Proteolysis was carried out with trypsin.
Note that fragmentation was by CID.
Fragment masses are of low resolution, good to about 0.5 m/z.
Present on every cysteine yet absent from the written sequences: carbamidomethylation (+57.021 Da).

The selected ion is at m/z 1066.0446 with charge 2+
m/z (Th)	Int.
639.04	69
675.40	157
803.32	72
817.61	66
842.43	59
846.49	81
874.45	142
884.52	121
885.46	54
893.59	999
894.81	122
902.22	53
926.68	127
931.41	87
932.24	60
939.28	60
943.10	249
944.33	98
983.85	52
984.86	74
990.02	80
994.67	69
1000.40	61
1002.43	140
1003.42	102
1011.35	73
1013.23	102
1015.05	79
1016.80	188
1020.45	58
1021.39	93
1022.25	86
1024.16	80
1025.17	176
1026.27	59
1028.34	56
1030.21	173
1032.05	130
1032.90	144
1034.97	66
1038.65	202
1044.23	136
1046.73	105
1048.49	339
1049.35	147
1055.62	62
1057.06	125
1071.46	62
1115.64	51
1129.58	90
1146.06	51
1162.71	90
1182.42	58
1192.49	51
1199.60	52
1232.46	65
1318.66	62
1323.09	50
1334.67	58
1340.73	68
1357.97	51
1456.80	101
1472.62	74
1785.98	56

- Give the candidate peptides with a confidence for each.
  VFVPTDDELLQAQSNLWR [99%]

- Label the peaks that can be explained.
  - 675.40: y5
- 803.32: y6
- 874.45: y7
- 884.52: y15-H2O^2+
- 893.59: y15^2+
- 943.10: y16^2+
- 1002.43: y8
- 1003.42: y8 M+1
- 1016.80: y17^2+
- 1057.06: precursor-H2O^2+
- 1115.64: y9
- 1129.58: b10
- 1340.73: y11-NH3
- 1456.80: b13
- 1785.98: y15

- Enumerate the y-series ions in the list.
  y5, y6, y7, y8, y9, y15, y16 and y17.

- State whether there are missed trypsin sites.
  There are none.

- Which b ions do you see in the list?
  b10 and b13.

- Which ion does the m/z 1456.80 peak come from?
  The ion b13 gives the peak at m/z 1456.80; it corresponds to the first 13 residues (VFVPTDDELLQAQ), charge 1+.